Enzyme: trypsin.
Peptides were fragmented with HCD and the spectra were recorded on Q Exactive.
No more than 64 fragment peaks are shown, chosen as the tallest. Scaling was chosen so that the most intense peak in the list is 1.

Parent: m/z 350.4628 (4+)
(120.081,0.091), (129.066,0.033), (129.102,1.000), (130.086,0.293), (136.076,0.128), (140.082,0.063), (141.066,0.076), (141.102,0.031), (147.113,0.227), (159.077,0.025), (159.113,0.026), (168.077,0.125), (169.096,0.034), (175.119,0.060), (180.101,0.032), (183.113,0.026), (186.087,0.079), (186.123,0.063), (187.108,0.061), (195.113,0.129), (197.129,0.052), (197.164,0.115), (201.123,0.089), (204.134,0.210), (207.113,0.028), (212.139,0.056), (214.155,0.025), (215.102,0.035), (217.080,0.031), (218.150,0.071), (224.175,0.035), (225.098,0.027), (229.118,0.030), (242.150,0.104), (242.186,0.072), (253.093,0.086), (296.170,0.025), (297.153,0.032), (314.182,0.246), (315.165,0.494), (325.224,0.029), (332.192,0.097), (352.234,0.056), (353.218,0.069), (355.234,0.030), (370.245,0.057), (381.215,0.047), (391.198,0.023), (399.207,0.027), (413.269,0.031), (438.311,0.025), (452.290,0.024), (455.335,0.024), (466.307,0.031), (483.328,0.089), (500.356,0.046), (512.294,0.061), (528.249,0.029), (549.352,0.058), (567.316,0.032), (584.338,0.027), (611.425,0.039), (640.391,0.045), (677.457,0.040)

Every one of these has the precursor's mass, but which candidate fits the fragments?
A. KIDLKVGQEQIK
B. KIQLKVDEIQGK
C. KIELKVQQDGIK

Option B. The counts of b and y ions that match are 2 for A, 7 for B and 3 for C.

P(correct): 99%
Labelled peaks:
  129.102 y(1)-H2O
  315.165 y(3)-NH3
  130.086 y(1)-NH3
  314.182 y(3)-H2O
  147.113 y(1)
  204.134 y(2)
  332.192 y(3)
  483.328 b(4)
  242.186 b(2)
  353.218 b(3)-NH3
  186.123 y(2)-H2O
  187.108 y(2)-NH3
  370.245 b(3)
  352.234 b(3)-H2O
  611.425 b(5)
  224.175 b(2)-H2O
  466.307 b(4)-NH3
  355.234 int. IQL
  455.335 a(4)